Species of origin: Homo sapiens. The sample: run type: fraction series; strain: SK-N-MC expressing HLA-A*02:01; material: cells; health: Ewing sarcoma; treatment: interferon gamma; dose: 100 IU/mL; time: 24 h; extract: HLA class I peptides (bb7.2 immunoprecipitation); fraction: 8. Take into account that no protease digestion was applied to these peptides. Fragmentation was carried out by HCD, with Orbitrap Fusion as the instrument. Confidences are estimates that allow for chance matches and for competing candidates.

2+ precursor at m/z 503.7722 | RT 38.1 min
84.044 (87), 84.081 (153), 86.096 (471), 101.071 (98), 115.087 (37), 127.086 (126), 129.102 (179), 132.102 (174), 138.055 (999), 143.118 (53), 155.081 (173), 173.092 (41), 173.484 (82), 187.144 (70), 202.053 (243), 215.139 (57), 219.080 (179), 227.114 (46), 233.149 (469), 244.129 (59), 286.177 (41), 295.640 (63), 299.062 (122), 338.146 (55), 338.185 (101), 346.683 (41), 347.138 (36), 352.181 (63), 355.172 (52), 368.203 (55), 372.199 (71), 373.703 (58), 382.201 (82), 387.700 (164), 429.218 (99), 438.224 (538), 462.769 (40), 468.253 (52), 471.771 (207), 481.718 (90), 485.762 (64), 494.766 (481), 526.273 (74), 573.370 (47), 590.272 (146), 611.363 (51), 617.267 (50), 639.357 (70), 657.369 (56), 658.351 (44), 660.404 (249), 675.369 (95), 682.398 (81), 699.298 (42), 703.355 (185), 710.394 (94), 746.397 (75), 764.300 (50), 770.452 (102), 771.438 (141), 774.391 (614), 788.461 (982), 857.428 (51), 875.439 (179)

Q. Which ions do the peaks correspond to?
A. y1 +L = 132.10, y2 +T = 233.15, y5 +RLA = 573.37, y6 +S = 660.40, y7 +Q = 788.46, y8++ +M[Oxidation] = 468.25, b2 +AM[Oxidation] = 219.08, b3 +Q = 347.14, b5 +SR = 590.27, b5++ = 295.64, b6 +L = 703.36, b6++ = 352.18, b7 +A = 774.39, b7++ = 387.70, b8 +T = 875.44, b8++ = 438.22, y2-H2O = 215.14, y3-H2O = 286.18, y7-H2O = 770.45, y7-NH3 = 771.44, b2-CH4SO = 155.08, b5-CH4SO = 526.27, b6-CH4SO = 639.36, b7-CH4SO = 710.39, b8-H2O = 857.43, b8-H2O++ = 429.22, a7 = 746.40, p-CH4SO++ = 471.77, p-H2O++ = 494.77, AT internal = 173.09, QSR internal = 372.20, immonium Q-NH3 = 84.04, immonium L/I = 86.10, immonium Q = 101.07

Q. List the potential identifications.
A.
1. AM[Oxidation]QSRLATL (99%)

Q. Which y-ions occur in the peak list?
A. y1, y2, y5, y6, y7 and y8.